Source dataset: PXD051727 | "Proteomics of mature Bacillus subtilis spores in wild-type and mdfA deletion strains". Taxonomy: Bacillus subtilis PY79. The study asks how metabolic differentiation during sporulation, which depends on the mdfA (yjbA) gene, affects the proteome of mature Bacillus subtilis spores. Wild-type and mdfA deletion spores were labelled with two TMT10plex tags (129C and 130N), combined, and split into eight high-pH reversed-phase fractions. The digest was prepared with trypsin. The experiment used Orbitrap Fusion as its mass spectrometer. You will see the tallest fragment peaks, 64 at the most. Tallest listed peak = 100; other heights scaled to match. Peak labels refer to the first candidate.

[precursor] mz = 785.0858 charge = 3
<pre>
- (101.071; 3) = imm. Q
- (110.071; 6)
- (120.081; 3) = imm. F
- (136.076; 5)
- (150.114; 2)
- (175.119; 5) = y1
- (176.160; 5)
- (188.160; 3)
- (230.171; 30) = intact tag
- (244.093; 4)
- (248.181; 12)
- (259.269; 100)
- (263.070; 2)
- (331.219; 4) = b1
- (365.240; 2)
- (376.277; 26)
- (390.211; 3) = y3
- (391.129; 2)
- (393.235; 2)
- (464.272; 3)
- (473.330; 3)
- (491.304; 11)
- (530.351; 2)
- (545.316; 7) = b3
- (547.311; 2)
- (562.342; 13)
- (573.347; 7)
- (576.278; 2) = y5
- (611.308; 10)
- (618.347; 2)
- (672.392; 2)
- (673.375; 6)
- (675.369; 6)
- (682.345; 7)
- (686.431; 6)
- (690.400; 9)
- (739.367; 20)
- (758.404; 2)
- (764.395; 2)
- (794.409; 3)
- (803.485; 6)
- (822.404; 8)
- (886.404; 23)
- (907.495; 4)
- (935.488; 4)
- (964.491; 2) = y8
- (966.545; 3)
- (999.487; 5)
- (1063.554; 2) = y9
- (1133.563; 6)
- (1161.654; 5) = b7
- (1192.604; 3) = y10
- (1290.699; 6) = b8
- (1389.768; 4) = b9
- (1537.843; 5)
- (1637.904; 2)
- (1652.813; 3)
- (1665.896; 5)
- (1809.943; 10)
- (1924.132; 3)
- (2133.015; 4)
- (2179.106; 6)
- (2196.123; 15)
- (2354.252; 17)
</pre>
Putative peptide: [TMT6plex]-TVDGSK[TMT6plex]DEVFQIGEQSR
P(correct): 90%
Also possible: none found
Mods: a TMT 6/10/11-plex tag on the N-terminus and a TMT 6/10/11-plex tag on K6 | Chemical formula: C95[13C]8H167N25[15N]2O35 | Theoretical neutral mass: 2352.2327 Da | Explained intensity: 16% | Bond coverage: 8 of 16 | Protein's organism: Bacillus subtilis | Observed mass: 2352.236 Da